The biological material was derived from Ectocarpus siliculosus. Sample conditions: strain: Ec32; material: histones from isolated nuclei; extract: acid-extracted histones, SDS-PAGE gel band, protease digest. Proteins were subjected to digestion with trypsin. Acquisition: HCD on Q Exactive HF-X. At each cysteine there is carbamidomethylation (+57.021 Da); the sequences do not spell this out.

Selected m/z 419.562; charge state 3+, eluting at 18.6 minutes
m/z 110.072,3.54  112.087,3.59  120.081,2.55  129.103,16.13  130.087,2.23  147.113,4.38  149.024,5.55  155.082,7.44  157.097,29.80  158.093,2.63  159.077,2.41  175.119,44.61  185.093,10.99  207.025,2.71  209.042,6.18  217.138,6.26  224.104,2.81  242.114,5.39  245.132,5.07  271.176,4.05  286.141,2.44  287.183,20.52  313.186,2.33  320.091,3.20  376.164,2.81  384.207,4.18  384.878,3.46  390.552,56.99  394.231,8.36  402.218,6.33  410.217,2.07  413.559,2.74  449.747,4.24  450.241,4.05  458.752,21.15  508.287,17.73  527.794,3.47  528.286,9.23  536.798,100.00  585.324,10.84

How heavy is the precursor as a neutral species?
By the relation M = (m/z − 1.00728) × 3, M is 1255.664 Da.

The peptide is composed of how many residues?
The peptide has 11 residues.

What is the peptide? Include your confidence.
SPGVEVDNKRR - confident, 99%

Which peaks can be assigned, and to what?
175.119 y1 | 287.183 y4²⁺ | 394.231 y6²⁺ | 458.752 y7²⁺ | 508.287 y8²⁺ | 536.798 y9²⁺ | 585.324 y10²⁺ | 390.552 y10³⁺ | 185.093 b2 | 242.114 b3 | 158.093 y1-NH3 | 449.747 y7-H2O²⁺ | 450.241 y7-NH3²⁺ | 527.794 y9-H2O²⁺ | 528.286 y9-NH3²⁺ | 224.104 b3-H2O | 157.097 a2 | 413.559 p-H2O³⁺ | 155.082 int. PG | 286.141 int. GVE | 112.087 R-NH3 immonium